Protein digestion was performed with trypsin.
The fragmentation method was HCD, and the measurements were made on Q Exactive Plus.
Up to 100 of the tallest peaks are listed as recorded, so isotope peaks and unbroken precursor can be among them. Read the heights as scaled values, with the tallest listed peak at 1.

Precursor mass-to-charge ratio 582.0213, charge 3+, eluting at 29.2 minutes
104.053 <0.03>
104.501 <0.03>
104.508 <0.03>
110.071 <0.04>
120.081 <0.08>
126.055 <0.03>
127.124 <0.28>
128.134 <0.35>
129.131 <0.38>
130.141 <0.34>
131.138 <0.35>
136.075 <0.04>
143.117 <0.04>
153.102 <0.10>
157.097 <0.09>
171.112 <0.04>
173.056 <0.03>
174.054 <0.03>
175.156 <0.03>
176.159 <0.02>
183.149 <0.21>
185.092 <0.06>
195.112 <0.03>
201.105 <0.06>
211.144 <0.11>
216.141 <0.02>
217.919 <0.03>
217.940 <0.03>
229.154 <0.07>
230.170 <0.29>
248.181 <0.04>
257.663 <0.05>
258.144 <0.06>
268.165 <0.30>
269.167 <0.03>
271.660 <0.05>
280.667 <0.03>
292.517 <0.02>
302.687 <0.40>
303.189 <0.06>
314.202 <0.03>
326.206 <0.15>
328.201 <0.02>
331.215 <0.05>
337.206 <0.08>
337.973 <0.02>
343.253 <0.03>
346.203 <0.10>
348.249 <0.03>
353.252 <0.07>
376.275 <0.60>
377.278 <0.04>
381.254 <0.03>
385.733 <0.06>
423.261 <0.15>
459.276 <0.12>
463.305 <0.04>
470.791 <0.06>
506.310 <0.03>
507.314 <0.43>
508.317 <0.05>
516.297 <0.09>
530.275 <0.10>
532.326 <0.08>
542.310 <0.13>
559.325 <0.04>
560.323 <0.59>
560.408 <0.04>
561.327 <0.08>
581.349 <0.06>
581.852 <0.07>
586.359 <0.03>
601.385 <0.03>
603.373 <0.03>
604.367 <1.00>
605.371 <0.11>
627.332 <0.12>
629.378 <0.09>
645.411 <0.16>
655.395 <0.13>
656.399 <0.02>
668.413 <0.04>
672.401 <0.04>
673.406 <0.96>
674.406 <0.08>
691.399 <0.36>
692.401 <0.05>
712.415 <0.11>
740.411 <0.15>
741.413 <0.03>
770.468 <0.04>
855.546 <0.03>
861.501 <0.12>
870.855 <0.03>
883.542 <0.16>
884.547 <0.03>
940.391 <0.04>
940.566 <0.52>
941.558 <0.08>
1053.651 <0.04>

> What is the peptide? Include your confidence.
(+229.16)-TQTLPLGLSPMK(+229.16)
Confidence in the match: firm, 99%
Runners-up: none

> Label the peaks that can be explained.
104.053: imm(M), 127.124: tag reporter, 128.134: tag reporter, 129.131: tag reporter, 130.141: tag reporter, 131.138: tag reporter, 143.117: internal LG-CO, 157.097: internal SP-CO, 171.112: internal LG, 183.149: internal LP-CO, 185.092: internal SP, 211.144: internal LP, 230.170: intact tag, 258.144: internal GLS, 268.165: internal PLG, 269.167: internal PLG isotope, 302.687: y3++, 303.189: y3++ isotope, 331.215: b1+, 346.203: y4++, 376.275: y1+, 377.278: y1+ isotope, 459.276: b2+, 507.314: y2+, 508.317: y2+ isotope, 532.326: a3+, 542.310: b3-H2O+, 560.323: b3+, 561.327: b3+ isotope, 586.359: y3-H2O+, 604.367: y3+, 605.371: y3+ isotope, 645.411: a4+, 655.395: b4-H2O+, 656.399: b4-H2O+ isotope, 673.406: b4+, 674.406: b4+ isotope, 691.399: y4+, 692.401: y4+ isotope, 855.546: a6+, 861.501: y6+, 883.542: b6+, 884.547: b6+ isotope, 940.566: b7+, 1053.651: b8+

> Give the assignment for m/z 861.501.
Assignment for m/z 861.501: y6+, i.e. the last 6 residues (GLSPMK), charge 1+.

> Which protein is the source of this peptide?
Golgi associated, gamma adaptin ear containing, ARF binding protein 2 (GGA2, A0A8V0Z1L8), residues 443 to 454.